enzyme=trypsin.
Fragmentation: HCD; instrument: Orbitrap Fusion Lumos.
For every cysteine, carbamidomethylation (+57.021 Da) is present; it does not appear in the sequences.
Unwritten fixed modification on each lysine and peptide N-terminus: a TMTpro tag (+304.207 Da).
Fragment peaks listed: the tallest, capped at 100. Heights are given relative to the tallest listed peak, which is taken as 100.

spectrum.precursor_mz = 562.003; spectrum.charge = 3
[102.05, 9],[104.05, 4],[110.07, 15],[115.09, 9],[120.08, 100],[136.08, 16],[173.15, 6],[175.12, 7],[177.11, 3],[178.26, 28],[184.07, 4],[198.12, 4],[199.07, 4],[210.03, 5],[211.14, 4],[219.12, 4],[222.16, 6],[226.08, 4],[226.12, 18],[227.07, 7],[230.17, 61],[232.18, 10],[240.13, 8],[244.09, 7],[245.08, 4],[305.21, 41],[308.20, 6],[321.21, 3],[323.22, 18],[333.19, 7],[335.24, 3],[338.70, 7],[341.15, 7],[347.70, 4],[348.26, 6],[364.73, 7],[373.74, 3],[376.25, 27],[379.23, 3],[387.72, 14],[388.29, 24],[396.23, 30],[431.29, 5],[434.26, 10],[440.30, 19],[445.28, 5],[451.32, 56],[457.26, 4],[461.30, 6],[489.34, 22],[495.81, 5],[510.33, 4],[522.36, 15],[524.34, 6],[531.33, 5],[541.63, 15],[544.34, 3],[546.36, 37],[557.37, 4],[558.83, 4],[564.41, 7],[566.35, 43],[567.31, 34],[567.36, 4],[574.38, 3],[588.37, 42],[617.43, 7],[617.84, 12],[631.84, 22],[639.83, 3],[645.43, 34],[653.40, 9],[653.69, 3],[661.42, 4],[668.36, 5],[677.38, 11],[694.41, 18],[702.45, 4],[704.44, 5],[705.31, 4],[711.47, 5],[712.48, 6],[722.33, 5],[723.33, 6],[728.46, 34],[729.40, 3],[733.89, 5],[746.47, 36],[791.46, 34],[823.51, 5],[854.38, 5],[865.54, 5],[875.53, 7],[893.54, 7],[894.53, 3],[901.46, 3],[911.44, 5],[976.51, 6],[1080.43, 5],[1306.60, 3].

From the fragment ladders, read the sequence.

The precursor sits at m/z 562.003 with charge 3+, so the neutral mass is 1682.987 Da.

Here is the y series, read from the C-terminus and starting from water plus a proton (19.018):
y1 451.32: +432.30 = K(+304.21)
y2 566.35: +115.03 = D
y3 694.41: +128.06 = Q
y4 791.46: +97.05 = P
Taking the last y ion from MH+ leaves 892.53 = a gap that this step does not resolve

Start at 1.007 (a proton) and follow the b series from the N-terminus:
b1 376.25: +375.24 = A with the terminal +304.21
b2 489.34: +113.09 = L/I
b3 546.36: +57.02 = G
b4 645.43: +99.07 = V
b5 746.47: +101.04 = T
b6 893.54: +147.07 = F

Result: AIGVTFPQDK, 1682.985 Da (calculated). Caveat: nothing in these steps tells L from I.

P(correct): 0.99
Peaks accounted for:
- 451.32: y1
- 566.35: y2
- 694.41: y3
- 347.70: y3²⁺
- 791.46: y4
- 396.23: y4²⁺
- 376.25: b1
- 489.34: b2
- 546.36: b3
- 645.43: b4
- 746.47: b5
- 893.54: b6
- 677.38: y3-NH3
- 338.70: y3-H2O²⁺
- 387.72: y4-NH3²⁺
- 728.46: b5-H2O
- 875.53: b6-H2O
- 348.26: a1
- 617.43: a4
- 865.54: a6
- 198.12: PQ-CO internal
- 226.12: PQ internal
- 244.09: QD internal
- 341.15: PQD internal
- 120.08: immonium F
- 305.21: cleaved tag